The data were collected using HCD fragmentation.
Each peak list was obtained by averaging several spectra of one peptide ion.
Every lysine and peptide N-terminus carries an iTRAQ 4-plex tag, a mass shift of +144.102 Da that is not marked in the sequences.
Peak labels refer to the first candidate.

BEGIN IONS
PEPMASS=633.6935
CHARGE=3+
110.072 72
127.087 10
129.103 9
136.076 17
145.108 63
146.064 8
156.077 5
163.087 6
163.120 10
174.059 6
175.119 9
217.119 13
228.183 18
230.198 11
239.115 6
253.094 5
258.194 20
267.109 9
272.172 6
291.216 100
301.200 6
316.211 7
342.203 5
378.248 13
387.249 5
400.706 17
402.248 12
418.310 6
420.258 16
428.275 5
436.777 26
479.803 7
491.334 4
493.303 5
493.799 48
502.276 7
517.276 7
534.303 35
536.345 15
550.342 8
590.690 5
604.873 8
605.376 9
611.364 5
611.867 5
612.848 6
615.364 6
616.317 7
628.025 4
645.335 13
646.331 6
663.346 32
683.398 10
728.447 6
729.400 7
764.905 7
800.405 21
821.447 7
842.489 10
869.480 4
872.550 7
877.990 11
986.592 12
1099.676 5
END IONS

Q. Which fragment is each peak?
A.
- 291.216: y1
- 420.258: y2
- 534.303: y3
- 663.346: y4
- 800.405: y5
- 400.706: y5^2+
- 764.905: y10^2+
- 821.447: y11^2+
- 258.194: b1
- 872.550: b5
- 436.777: b5^2+
- 986.592: b6
- 493.799: b6^2+
- 1099.676: b7
- 550.342: b7^2+
- 683.398: b9^2+
- 402.248: y2-18
- 517.276: y3-17
- 645.335: y4-18
- 230.198: a1
- 628.025: p-17^3+
- 239.115: int. HE-28
- 267.109: int. HE
- 387.249: int. NK
- 502.276: int. NKD
- 615.364: int. INKD
- 616.317: int. NKDN
- 110.072: imm H
- 145.108: whole tag
- 646.331: y4-18 13C

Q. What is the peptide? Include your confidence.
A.
1. LINKDNIHENEK | 0.99